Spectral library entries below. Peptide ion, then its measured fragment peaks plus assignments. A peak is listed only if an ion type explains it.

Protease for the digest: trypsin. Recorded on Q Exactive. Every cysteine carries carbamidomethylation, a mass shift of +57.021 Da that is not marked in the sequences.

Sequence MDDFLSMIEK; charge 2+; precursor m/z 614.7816
1) 86.097 / 100 = immonium L/I
2) 104.053 / 77 = immonium M
3) 120.081 / 41 = immonium F
4) 147.112 / 13 = y1
5) 247.074 / 32 = b2
6) 362.102 / 18 = b3
7) 607.310 / 19 = y5
Confidence: 99%

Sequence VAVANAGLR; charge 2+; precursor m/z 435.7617
1) 158.093 / 10 = y1-NH3
2) 171.113 / 59 = b2
3) 175.119 / 61 = y1
4) 416.260 / 16 = y4
5) 530.305 / 53 = y5
6) 601.341 / 100 = y6
7) 700.411 / 84 = y7
8) 771.446 / 41 = y8
Confidence: 99%

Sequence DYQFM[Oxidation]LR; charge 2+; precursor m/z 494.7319
1) 84.045 / 11 = immonium Q-NH3
2) 86.097 / 100 = immonium L/I
3) 88.040 / 3 = a1
4) 101.071 / 6 = immonium Q
5) 104.053 / 3 = immonium M
6) 120.081 / 24 = immonium F
7) 136.075 / 8 = immonium Y
8) 175.119 / 13 = y1
9) 251.102 / 16 = a2
10) 288.203 / 4 = y2
11) 435.238 / 2 = y3
12) 518.306 / 3 = y4-CH4SO
13) 582.303 / 3 = y4
14) 646.368 / 2 = y5-CH4SO
15) 710.356 / 3 = y5
Confidence: 98%

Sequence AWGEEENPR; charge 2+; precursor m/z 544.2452
1) 158.095 / 2 = y1-NH3
2) 159.092 / 10 = immonium W
3) 175.120 / 9 = y1
4) 187.071 / 3 = internal GE
5) 212.103 / 2 = internal NP
6) 230.130 / 38 = a2
7) 255.146 / 10 = y2-NH3
8) 258.125 / 16 = b2
9) 259.093 / 2 = internal EE
10) 272.172 / 13 = y2
11) 386.214 / 8 = y3
12) 515.254 / 8 = y4
13) 644.299 / 10 = y5
14) 773.342 / 8 = y6
15) 830.366 / 100 = y7
Confidence: 99%

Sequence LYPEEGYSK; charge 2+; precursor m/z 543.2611
1) 84.045 / 7 = immonium E-H2O
2) 84.081 / 26 = immonium K-NH3
3) 86.097 / 75 = immonium L/I
4) 129.102 / 11 = y1-H2O
5) 136.076 / 100 = immonium Y
6) 147.113 / 23 = y1
7) 187.071 / 10 = internal EG
8) 199.106 / 8 = internal PE-CO
9) 227.102 / 8 = internal PE
10) 249.159 / 99 = a2
11) 405.186 / 56 = y7++
12) 454.226 / 10 = y4
13) 583.274 / 10 = y5
14) 712.312 / 12 = y6
15) 809.366 / 79 = y7
Confidence: 99%